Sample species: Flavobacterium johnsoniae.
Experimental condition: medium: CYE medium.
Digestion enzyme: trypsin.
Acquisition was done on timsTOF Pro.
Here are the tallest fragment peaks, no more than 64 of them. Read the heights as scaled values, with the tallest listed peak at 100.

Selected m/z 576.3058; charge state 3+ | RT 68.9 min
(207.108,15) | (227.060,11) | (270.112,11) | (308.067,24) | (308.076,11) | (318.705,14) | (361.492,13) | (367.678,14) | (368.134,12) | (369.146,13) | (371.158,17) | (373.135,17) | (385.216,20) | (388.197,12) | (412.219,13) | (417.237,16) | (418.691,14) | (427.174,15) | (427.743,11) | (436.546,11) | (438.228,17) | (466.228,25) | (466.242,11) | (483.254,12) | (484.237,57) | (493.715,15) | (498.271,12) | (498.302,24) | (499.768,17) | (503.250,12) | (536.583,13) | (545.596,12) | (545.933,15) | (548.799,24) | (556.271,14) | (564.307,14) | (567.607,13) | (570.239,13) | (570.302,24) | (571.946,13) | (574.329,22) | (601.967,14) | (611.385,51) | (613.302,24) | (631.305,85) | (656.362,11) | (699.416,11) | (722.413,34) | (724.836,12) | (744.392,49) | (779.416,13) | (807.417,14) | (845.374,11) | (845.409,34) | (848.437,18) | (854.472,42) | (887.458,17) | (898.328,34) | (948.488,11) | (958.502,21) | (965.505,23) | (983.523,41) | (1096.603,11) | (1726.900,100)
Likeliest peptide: PGDTLFLEDQLIHTK
ID confidence: near certain, 99%
Modifications: none | Formula: C78H123N19O25 | Error: +1.1 ppm | Backbone bonds with an ion: 9 of 14 | Organism: Flavobacterium johnsoniae | Neutral mass: 1725.896 Da | Termini: one end was not made by the enzyme | Order taken from the database: P1-D3, D9-Q10, H13-K15
Fragment ions:
385.22 → y3
498.30 → y4
611.39 → y5
854.47 → y7
427.74 → y7^2
983.52 → y8
1096.60 → y9
548.80 → y9^2
270.11 → b3
371.16 → b4
484.24 → b5
631.31 → b6
744.39 → b7
722.41 → y6-NH3
965.51 → y8-H2O
483.25 → y8-H2O^2
466.23 → b5-H2O
613.30 → b6-H2O
570.30 → prec-H2O^3
1726.90 → prec
373.14 → int(EDQ)